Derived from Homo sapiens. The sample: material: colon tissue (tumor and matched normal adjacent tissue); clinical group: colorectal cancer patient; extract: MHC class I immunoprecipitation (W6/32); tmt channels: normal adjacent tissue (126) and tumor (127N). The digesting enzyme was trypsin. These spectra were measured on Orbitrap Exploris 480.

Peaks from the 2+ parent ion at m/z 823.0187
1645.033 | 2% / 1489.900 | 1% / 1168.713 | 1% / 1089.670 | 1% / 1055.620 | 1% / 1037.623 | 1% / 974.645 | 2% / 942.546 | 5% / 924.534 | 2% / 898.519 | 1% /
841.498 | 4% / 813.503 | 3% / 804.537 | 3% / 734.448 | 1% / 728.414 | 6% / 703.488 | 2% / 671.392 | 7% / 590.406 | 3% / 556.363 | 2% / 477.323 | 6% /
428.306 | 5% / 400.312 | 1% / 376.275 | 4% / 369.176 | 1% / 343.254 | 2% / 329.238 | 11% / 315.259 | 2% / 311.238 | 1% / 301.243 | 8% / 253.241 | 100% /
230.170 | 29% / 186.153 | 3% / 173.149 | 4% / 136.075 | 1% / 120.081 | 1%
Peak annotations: {"y1 +K[TMT6plex]": 376.28, "y2 +T": 477.32, "y3 +I": 590.41, "y4 +L": 703.49, "y5 +T": 804.54, "y7 +GI": 974.65, "y8 +D": 1089.67, "b1 +[TMT6plex]-V": 329.24, "b2 +V": 428.31, "b3 +Q": 556.36, "b4 +D": 671.39, "b5 +G": 728.41, "b6 +I": 841.50, "b7 +T": 942.55, "b8 +L": 1055.62, "b9 +I": 1168.71, "b7-H2O": 924.53, "b8-H2O": 1037.62, "a1": 301.24, "a2": 400.31, "a6": 813.50, "parent": 1645.03, "whole tag": 230.17}
Peptide: [TMT6plex]-VVQDGITLITK[TMT6plex] [99%]
Mods: a TMT 6/10/11-plex tag on the N-terminus and a TMT 6/10/11-plex tag on K11
Chemical formula: C69[13C]8H135N15[15N]2O21
Mass error: +0.1 ppm
Protein: X-ray repair cross-complementing protein 5 (XRCC5, P13010)
Measured neutral mass: 1644.023 Da
Termini: one end was not made by the enzyme
Order not shown by the fragments: none